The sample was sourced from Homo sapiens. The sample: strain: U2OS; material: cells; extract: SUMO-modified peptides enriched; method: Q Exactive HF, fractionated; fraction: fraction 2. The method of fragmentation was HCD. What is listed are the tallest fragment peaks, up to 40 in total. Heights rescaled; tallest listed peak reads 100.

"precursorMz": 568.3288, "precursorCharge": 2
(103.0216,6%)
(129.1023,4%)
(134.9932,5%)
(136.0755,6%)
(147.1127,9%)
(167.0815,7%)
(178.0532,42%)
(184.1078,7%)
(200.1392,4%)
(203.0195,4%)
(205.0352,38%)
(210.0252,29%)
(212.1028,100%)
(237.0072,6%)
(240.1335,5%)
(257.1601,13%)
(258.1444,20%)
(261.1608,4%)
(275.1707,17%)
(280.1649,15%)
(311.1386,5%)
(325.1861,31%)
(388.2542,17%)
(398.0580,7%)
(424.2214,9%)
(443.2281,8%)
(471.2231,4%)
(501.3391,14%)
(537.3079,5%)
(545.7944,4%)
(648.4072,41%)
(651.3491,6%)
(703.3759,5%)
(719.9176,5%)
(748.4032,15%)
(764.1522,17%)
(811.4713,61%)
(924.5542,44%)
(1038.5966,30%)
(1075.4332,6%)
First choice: PNIYFLIQK
Confidence: confident, 99%
Next best: n/a
Mods: none; Elemental formula: C56H86N12O13; Mass error: -0.6 ppm; Share of listed intensity explained: 68%; Bonds covered: 8 of 8; From protein: BEN domain-containing protein 3 (BEND3, Q5T5X7); Location: 190-198; Residues the ladder does not order: none
Peaks accounted for:
147.1127	y(1)
275.1707	y(2)
388.2542	y(3)
501.3391	y(4)
648.4072	y(5)
811.4713	y(6)
924.5542	y(7)
1038.5966	y(8)
212.1028	b(2)
325.1861	b(3)
748.4032	b(6)
129.1023	y(1)-H2O
257.1601	y(2)-H2O
258.1444	y(2)-NH3
471.2231	b(4)-NH3
184.1078	a(2)
261.1608	internal-FL
311.1386	internal-YF
424.2214	internal-IYF
537.3079	internal-IYFL
136.0755	imm(Y)